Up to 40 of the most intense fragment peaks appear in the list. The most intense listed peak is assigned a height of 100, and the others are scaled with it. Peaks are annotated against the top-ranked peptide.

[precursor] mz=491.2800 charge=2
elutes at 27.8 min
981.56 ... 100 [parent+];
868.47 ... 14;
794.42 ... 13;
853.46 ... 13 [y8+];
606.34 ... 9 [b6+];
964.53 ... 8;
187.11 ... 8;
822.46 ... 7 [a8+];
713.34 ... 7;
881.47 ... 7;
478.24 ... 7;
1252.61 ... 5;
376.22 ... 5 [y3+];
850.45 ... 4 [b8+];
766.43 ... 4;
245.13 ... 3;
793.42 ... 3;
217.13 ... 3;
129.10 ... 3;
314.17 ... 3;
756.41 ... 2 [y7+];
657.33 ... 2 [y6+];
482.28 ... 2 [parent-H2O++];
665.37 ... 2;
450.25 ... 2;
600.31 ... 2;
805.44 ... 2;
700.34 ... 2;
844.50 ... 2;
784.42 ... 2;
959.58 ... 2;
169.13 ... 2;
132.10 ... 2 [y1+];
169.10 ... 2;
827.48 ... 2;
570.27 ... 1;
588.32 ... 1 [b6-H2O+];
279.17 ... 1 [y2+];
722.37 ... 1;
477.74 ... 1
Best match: KPVSGHPFL
Reliability: 99%
Monoisotopic mass: 980.5444 Da; Precursor mass error: +1.1 ppm; Protein's organism: Homo sapiens; Residues the ladder does not order: S4-H6

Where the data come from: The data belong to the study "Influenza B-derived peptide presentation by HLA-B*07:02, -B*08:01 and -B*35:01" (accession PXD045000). Sample species: Homo sapiens. The study identifies influenza B virus peptides presented by HLA-B*07:02, -B*08:01 and -B*35:01, using C1R B-lymphoblastoid cells transfected with each allele, infected with influenza B or left uninfected, and profiling HLA class I immunopeptidomes. This deposit holds the uninfected C1R.B*07:02 and C1R.B*35:01 samples, each split into 9 peptide fraction pools. Sample conditions: strain: C1R.B*07:02; material: B-lymphoblastoid cells; genotype: transfected with HLA-B*07:02; treatment: uninfected; extract: HLA class I peptides immunopurified with W6/32 antibody; fraction: pool 7. The peptides were measured without protease digestion. What were the spectra measured on? Q Exactive.